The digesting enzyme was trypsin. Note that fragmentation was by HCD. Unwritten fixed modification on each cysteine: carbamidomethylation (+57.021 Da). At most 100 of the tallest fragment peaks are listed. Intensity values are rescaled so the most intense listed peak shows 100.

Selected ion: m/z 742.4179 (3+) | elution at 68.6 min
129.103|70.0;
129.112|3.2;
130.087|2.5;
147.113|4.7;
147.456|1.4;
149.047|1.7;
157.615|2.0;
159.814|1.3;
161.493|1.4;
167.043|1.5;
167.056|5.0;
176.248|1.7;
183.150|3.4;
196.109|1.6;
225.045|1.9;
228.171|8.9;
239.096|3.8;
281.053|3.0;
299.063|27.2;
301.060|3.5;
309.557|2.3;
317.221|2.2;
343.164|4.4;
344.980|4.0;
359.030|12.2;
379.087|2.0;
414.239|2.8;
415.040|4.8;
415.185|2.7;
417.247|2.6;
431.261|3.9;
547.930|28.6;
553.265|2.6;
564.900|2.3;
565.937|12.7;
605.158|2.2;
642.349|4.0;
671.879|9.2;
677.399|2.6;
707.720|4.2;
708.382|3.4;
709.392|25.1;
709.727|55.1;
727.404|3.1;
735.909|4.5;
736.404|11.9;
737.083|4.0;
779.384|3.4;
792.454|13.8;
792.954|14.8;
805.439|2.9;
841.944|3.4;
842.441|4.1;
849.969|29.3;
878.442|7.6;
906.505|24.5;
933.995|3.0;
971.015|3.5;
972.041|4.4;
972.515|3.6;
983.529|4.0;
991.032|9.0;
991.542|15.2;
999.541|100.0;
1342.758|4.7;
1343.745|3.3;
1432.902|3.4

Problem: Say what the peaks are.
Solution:
129.103,y1-H2O
130.087,y1-NH3
147.113,y1
228.171,b2
317.221,y3
414.239,b4
415.185,internal GEID
431.261,y4
642.349,b6
671.879,y12^2
709.392,y19^3
709.727,y19^3 iso1
727.404,y13-NH3^2
735.909,y13^2
736.404,precursor-H2O^3
792.454,y14^2
792.954,y14^2 iso1
849.969,y15^2
906.505,y16^2
971.015,y17^2
983.529,b18^2
991.032,y18-NH3^2
991.542,y18-NH3^2 iso1
999.541,y18^2
1342.758,y12

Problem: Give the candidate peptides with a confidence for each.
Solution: VKGEIDIQGQQSLRLENGIK - firm, 99%